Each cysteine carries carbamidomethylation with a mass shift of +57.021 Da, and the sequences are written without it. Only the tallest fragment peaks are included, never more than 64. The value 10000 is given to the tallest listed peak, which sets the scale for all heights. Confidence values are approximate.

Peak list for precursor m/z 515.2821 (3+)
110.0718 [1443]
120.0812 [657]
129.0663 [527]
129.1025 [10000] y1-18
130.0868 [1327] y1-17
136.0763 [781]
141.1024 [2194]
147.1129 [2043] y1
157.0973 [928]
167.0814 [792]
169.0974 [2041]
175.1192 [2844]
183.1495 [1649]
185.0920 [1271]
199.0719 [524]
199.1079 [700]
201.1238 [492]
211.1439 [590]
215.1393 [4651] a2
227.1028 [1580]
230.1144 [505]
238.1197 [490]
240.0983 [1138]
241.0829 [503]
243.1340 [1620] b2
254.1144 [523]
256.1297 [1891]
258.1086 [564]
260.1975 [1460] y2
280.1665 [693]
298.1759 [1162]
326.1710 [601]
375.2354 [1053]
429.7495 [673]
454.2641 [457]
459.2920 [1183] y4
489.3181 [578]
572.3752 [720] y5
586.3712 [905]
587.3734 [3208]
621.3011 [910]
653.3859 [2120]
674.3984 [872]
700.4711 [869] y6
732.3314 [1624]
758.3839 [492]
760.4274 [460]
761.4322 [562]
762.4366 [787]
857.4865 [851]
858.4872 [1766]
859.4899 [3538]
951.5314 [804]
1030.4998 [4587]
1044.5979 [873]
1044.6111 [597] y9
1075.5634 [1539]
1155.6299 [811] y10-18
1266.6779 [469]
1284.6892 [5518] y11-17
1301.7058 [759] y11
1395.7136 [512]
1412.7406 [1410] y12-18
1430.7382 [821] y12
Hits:
- LEQETNEKIAQLK: 0.99
Precursor mass error: -0.6 ppm
Cleavages seen: 8 of 12
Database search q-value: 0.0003
Measured neutral mass: 1542.824 Da
Order not shown by the fragments: Q3-E4, T5-E7, A10-Q11

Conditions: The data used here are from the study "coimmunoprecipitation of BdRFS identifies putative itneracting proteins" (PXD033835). Species of origin: Brachypodium distachyon. Sample conditions: material: leaf; health: healthy; extract: co-immunoprecipitation eluate, in-gel trypsin digest. The proteins were cleaved with trypsin. Note that the instrument was Q Exactive HF. Charge deconvolution was applied to those fragments whose charge was readable.